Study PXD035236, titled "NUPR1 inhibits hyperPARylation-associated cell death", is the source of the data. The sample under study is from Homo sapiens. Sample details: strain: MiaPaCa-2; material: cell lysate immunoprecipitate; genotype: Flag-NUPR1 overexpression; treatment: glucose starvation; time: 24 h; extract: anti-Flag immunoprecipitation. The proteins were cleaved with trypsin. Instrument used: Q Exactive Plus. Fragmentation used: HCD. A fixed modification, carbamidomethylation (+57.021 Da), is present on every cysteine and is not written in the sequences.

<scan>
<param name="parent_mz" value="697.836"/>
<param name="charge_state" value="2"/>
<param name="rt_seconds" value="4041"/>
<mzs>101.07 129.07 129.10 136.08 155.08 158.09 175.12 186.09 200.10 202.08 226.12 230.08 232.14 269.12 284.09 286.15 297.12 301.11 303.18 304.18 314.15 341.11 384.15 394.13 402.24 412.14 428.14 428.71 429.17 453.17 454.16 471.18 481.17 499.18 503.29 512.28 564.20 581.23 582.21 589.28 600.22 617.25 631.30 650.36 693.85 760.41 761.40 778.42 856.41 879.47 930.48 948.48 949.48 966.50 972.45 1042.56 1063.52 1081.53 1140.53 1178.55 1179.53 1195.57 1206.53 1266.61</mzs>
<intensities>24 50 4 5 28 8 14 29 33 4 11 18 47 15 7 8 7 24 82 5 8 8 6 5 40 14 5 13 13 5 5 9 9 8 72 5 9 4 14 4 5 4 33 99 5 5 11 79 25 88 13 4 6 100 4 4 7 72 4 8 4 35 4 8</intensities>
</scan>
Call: GAANDSTQFTVAGR [0.99]
Chemical formula: C57H91N19O22; Explained intensity: 79%; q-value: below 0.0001; Protein match: Supervillin (SVIL, O95425); Precursor neutral mass: 1393.657 Da; Residues whose order the peaks leave open: G1-A2
Peak annotations:
101.07 a2
129.07 b2
158.09 y1-NH3
175.12 y1
186.09 internal-AN
200.10 b3
202.08 internal-ND-CO
230.08 internal-ND
232.14 y2
286.15 y3-NH3
297.12 b4-NH3
301.11 internal-AND
303.18 y3
314.15 b4
402.24 y4
412.14 b5-NH3
429.17 b5
499.18 b6-NH3
503.29 y5
589.28 y11-H2O++
600.22 b7-NH3
617.25 b7
650.36 y6
760.41 y7-H2O
761.40 y7-NH3
778.42 y7
879.47 y8
966.50 y9
1063.52 y10-H2O
1081.53 y10
1178.55 y11-NH3
1195.57 y11
1266.61 y12